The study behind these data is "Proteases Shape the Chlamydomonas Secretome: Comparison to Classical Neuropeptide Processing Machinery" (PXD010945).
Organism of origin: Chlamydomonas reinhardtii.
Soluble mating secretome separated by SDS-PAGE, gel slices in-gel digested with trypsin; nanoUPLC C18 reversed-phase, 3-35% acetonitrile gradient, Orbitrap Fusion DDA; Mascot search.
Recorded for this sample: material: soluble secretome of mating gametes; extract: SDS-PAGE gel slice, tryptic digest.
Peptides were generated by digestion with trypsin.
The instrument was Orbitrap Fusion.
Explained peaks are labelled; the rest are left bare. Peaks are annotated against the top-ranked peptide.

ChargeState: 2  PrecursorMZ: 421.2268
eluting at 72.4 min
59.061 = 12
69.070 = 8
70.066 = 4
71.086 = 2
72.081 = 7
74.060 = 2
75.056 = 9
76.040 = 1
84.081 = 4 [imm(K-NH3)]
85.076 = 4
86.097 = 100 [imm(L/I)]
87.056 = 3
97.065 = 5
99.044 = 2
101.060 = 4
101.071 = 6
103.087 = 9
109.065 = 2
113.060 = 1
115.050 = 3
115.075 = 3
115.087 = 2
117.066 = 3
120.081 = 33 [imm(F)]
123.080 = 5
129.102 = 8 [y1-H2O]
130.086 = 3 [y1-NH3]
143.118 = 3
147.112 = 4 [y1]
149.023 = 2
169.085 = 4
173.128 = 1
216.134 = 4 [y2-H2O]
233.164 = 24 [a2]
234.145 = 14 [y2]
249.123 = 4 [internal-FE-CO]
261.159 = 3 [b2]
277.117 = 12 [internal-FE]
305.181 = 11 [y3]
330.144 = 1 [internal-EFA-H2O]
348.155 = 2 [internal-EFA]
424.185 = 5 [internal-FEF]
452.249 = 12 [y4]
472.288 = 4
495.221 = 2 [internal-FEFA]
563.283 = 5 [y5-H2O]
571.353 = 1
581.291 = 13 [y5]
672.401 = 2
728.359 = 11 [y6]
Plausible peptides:
* IFEFASK 99%
Modified residues: none
Chemical formula: C41H60N8O11
Theoretical neutral mass: 840.4382 Da
Mass error: +1.1 ppm
Explained intensity: 70%
Backbone bonds with an ion: 6 of 6
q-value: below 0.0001
Organism: Chlamydomonas reinhardtii
Order taken from the database: none